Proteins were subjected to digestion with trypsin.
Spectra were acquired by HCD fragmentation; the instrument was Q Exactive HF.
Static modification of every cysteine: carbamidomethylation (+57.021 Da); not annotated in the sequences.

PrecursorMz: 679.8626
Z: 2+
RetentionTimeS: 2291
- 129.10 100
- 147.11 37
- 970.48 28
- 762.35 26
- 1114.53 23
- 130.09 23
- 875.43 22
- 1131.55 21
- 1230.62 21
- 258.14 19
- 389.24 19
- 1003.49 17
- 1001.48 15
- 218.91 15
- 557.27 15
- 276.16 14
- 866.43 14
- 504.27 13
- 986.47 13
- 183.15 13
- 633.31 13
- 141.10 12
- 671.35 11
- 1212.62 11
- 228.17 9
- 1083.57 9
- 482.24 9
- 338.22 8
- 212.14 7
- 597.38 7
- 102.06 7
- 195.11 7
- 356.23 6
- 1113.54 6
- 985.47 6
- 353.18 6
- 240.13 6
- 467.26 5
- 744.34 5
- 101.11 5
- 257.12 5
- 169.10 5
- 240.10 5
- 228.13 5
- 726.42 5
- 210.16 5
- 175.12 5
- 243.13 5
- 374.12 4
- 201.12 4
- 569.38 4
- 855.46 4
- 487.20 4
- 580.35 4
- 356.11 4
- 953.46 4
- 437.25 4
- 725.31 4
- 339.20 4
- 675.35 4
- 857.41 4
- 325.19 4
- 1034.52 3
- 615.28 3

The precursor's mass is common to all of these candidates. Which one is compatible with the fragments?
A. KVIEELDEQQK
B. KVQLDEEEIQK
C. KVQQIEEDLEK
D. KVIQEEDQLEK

Answer: C

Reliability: confident
Annotation:
a1 101.11
imm E 102.06
y1-18 129.10
y1-17 130.09
y1 147.11
b2-18 210.16
int VQ 228.13
b2 228.17
int IE 243.13
int QQ 257.12
y2-18 258.14
y2 276.16
b3-18 338.22
b3-17 339.20
int EED-18 356.11
b3 356.23
int EED 374.12
y3 389.24
b4-17 467.26
int IEED 487.20
y4 504.27
y9-18^2 557.27
a5 569.38
b5-17 580.35
b5 597.38
y5 633.31
precursor-17^2 671.35
b6 726.42
y6-18 744.34
y6 762.35
b7 855.46
y7 875.43
b8-17 953.46
b8 970.48
y8-17 986.47
y8 1003.49
b9 1083.57
y9-18 1113.54
y9-17 1114.53
y9 1131.55
b10 1212.62
y10 1230.62